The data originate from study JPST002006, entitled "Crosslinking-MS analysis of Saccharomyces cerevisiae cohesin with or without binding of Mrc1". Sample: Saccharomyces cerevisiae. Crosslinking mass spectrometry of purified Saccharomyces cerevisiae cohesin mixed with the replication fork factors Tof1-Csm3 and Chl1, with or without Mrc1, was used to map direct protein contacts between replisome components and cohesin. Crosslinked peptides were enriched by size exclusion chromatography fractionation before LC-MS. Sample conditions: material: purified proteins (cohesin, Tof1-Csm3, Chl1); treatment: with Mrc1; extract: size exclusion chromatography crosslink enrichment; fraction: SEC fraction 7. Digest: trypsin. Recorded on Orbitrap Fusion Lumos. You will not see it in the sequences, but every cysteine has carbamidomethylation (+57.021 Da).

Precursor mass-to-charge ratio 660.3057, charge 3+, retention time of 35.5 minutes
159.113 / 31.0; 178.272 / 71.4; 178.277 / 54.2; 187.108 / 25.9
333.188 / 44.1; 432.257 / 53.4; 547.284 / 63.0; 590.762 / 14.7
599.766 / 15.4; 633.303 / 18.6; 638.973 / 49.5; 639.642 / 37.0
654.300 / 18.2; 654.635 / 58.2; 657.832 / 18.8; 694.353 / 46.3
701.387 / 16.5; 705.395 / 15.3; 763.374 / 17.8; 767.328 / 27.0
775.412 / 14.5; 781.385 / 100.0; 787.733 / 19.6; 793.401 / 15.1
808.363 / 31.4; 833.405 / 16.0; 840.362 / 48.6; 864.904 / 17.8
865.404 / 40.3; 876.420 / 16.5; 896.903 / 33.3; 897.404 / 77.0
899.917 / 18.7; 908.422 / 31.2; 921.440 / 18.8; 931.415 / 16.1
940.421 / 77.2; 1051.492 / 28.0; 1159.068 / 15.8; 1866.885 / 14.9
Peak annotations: y3 333.188, y4 432.257, y5 547.284, y6 694.353, y7 781.385, y14 2+ 840.362, y15 2+ 896.903, y16 2+ 940.421, b2 187.108, b9 1051.492, b10 2+ 599.766, y7-H2O 763.374, y9-CH4SO 921.440, y14-CH4SO 2+ 808.363, y15-CH4SO 2+ 864.904, y16-CH4SO 2+ 908.422, y16-H2O 2+ 931.415, b10-H2O 2+ 590.762, a2 159.113, precursor-CH4SO 3+ 638.973, precursor-H2O 3+ 654.300, precursor-NH3 3+ 654.635
Proposed peptide: VSLFRDEM(+15.99)GM(+15.99)SFDVGTR
Confidence in the match: near certain
Also possible: none
Mods: oxidation on M8 and oxidation on M10
Calculated monoisotopic mass: 1977.8924 Da
Explained intensity: 62%
Bonds covered: 9 of 16
Protein: Chromosome segregation in meiosis protein 3 (CSM3, Q04659)
Residues: 130-146